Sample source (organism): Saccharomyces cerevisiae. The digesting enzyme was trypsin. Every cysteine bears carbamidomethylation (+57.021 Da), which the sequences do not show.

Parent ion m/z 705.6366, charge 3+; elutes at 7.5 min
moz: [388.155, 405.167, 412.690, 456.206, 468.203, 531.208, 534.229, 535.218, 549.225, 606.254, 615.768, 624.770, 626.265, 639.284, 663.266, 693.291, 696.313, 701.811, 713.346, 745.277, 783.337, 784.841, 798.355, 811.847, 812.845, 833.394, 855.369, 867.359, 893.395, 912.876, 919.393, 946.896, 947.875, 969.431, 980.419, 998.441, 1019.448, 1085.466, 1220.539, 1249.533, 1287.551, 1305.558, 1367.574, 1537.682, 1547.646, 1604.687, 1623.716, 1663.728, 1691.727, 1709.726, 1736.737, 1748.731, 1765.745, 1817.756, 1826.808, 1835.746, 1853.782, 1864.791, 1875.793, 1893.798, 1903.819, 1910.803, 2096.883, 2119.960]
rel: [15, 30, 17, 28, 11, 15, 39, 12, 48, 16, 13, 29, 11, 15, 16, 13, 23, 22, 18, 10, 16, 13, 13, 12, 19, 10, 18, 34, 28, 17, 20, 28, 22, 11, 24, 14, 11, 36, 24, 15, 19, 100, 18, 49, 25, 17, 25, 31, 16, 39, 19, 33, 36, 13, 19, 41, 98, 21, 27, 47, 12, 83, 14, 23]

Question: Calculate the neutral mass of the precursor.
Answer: Computed: 2113.888 Da. Method: (m/z − 1.00728) × 3.

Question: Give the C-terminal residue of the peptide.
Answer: W (tryptophan).

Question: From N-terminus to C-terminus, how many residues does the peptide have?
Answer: Length: 22 residues.

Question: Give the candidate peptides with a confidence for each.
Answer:
1. GRHGSGSGQSSSYGPYGSGSGW, 99%

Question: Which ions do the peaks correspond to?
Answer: {"b14": 1305.56, "b20": 1853.78, "b21": 1910.80, "b21-NH3": 1893.80, "b20-H2O": 1835.75, "b18": 1709.73, "b12-H2O++": 534.23, "b12": 1085.47, "y9": 867.36, "b19-H2O": 1748.73, "b13++": 624.77, "b10++": 456.21, "b21-H2O++": 946.90, "b10-H2O": 893.40, "b16-H2O": 1547.65, "b11-H2O": 980.42, "b8": 696.31, "b15++": 701.81, "b14-H2O": 1287.55, "b18++": 855.37, "b17-H2O": 1604.69, "b9++": 412.69, "b16++": 783.34, "b18-H2O": 1691.73, "y4-H2O": 388.16, "b7": 639.28, "b11": 998.44, "b13-H2O++": 615.77, "b15-NH3++": 693.29, "b17++": 811.85}

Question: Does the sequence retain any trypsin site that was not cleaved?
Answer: It contains 1, located after R2.

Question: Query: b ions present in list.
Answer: b7, b8, b9, b10, b11, b12, b13, b14, b15, b16, b17, b18, b20 and b21.

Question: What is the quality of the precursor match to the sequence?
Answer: A theoretical m/z of 705.6352 puts the error at +2.0 ppm.